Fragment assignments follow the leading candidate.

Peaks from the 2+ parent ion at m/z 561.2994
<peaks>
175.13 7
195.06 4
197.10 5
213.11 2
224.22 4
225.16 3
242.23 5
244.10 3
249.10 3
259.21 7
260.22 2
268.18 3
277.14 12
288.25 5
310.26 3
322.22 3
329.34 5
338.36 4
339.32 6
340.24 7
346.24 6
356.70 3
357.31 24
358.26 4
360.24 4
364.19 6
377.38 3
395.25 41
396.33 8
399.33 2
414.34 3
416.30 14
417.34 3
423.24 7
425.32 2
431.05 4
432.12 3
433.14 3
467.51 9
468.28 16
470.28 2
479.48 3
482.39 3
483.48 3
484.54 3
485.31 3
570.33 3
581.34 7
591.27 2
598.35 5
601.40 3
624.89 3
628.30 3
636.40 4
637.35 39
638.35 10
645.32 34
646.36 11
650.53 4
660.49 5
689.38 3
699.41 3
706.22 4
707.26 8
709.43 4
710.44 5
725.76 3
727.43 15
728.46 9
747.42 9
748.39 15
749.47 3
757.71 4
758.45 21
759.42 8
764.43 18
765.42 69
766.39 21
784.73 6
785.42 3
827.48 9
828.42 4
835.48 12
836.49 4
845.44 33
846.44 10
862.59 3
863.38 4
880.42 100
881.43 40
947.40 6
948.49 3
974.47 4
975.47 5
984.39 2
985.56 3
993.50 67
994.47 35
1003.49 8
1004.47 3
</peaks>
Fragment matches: y1 175.13, b2-18 224.22, b2 242.23, a3 329.34, y2 338.36, b3-18 339.32, b3-17 340.24, b3 357.31, b3 isotope 358.26, y3 395.25, y3 isotope 396.33, b4-17 468.28, b4 485.31, b5-17 581.34, b5 598.35, y5 637.35, y5 isotope 638.35, b6-18 709.43, b6-17 710.44, b6 727.43, b6 isotope 728.46, y6-18 747.42, y6-17 748.39, y6-17 isotope 749.47, y6 765.42, y7-17 863.38, y7 880.42, y7 isotope 881.43, y8-18 975.47, y8 993.50, y8 isotope 994.47
Possible peptides:
  KLDQIEGYR, very high
Calculated mass: 1120.5877 Da; Precursor error: -3.1 ppm; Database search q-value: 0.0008; Protein match: PhoD-like phosphatase metallophosphatase domain-containing protein (B9G79_07295, A0A1Z3N7J7); Position in protein: 113-121

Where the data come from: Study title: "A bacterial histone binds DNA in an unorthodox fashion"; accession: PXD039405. Recorded for this sample: organism: Bdellovibrio bacteriovorus; material: cells; extract: sucrose gradient top fraction (soluble cytosolic proteins); method: LTQ Orbitrap Velos, CID, 120 min stepped gradient. The peptides come from proteins digested with trypsin. Note that fragmentation was by CID. The fragment scans are low resolution (about ±0.5 m/z).